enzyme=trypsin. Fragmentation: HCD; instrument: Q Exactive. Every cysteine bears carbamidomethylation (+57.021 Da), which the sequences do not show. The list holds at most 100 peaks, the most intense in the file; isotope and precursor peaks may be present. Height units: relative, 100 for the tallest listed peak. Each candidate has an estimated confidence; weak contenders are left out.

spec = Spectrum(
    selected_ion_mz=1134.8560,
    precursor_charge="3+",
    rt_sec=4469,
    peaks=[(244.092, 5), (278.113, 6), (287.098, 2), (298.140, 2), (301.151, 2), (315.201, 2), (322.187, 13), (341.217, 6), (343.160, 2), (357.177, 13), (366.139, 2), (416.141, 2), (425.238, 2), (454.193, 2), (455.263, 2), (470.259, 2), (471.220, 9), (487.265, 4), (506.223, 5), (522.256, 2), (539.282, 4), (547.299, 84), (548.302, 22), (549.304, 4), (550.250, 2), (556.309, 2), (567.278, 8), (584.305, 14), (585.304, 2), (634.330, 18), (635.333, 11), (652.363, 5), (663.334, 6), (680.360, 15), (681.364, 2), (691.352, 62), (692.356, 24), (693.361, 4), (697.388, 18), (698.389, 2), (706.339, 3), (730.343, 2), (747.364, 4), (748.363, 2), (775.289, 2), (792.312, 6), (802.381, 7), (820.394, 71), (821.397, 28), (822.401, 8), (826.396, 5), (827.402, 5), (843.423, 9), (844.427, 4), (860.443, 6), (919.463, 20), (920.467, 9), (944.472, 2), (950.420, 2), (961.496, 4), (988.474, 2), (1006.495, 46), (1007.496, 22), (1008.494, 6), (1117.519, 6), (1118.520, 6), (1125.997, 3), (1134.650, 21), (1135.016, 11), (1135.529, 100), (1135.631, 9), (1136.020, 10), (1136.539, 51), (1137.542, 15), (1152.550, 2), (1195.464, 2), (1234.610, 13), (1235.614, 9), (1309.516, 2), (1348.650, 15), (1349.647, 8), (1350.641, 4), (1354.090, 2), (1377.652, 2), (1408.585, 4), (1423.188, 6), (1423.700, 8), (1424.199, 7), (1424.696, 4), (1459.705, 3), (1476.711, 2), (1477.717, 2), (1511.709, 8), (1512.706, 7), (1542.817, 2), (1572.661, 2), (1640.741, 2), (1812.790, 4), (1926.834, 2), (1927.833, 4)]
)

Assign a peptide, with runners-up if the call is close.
{"LNLNEIYTGTEEVNGDEYNVESVEGSPGAFR": 0.99}

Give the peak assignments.
m/z 547.30: y5
m/z 820.39: y8
m/z 691.35: y7
m/z 1006.50: y10
m/z 821.40: y8 13C
m/z 692.36: y7 13C
m/z 548.30: y5 13C
m/z 1007.50: y10 13C
m/z 919.46: y9
m/z 697.39: b6
m/z 634.33: y6
m/z 680.36: b6-NH3
m/z 1348.65: y13
m/z 584.31: b5
m/z 1234.61: y12
m/z 322.19: y2
m/z 357.18: internal LNE
m/z 635.33: y6 13C
m/z 920.47: y9 13C
m/z 843.42: b7-NH3
m/z 1235.61: y12 13C
m/z 471.22: internal NLNE
m/z 1349.65: y13 13C
m/z 822.40: y8 13C2
m/z 567.28: b5-NH3
m/z 1511.71: y14
m/z 1512.71: y14 13C
m/z 802.38: y8-H2O
m/z 1117.52: y11-H2O
m/z 1118.52: y11-H2O 13C
m/z 1008.49: y10 13C2
m/z 341.22: b3
m/z 278.11: internal YN
m/z 860.44: b7
m/z 244.09: internal NE
m/z 506.22: internal EYNV
m/z 1812.79: y17
m/z 1927.83: y18 13C
m/z 844.43: b7-NH3 13C
m/z 1350.64: y13 13C2
m/z 549.30: y5 13C2
m/z 961.50: b8
m/z 693.36: y7 13C2
m/z 1459.71: b13-NH3
m/z 681.36: b6-NH3 13C
m/z 1926.83: y18
m/z 455.26: b4
m/z 698.39: b6 13C
m/z 556.31: a5
m/z 1477.72: b13 13C
m/z 1377.65: b12
m/z 585.30: b5 13C
m/z 470.26: internal LNEI
m/z 1476.71: b13
m/z 416.14: internal NGDE
m/z 1640.74: y15
m/z 287.10: internal NGD
m/z 944.47: b8-NH3
m/z 343.16: internal EVN
m/z 988.47: y10-H2O

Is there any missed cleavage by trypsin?
It has none.